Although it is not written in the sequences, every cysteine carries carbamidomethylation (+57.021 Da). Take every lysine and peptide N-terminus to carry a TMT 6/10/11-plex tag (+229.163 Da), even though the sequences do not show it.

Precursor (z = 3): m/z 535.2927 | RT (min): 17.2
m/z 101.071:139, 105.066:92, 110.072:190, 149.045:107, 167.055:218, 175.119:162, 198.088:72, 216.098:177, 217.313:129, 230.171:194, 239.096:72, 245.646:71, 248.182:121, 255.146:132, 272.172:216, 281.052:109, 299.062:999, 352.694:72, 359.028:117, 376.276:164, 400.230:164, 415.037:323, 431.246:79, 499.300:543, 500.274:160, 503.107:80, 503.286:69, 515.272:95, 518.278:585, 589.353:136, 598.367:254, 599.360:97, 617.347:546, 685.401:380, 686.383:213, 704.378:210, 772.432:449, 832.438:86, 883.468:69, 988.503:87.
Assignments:
imm(Q) 101.071
y1 175.119
int SQ-H2O 198.088
int SQ 216.098
intact tag 230.171
y2-NH3 255.146
y2 272.172
y3 400.230
b2 431.246
y4 499.300
b3 518.278
a4 589.353
y5 598.367
b4 617.347
y6 685.401
b5 704.378
y7 772.432
b6 832.438
y8-NH3 883.468
Peptide: NSSVSQSSVVQPR (confidence 99%)
Modifications: only the fixed ones
Chemical formula: C63[13C]4H115N20[15N]O24
Bond coverage: 11 of 12
Order taken from the database: N1-S2

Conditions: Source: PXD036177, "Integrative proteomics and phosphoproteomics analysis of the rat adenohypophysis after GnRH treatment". Sample: Rattus norvegicus. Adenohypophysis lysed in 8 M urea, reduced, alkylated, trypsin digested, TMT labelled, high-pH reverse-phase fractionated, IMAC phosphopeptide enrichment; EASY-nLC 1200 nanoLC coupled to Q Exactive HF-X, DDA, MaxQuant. Sample conditions: material: adenohypophysis; multiplexed conditions: negative control and GnRH (gonadorelin) treated. Enzyme used for proteolysis: trypsin. Acquired with HCD fragmentation.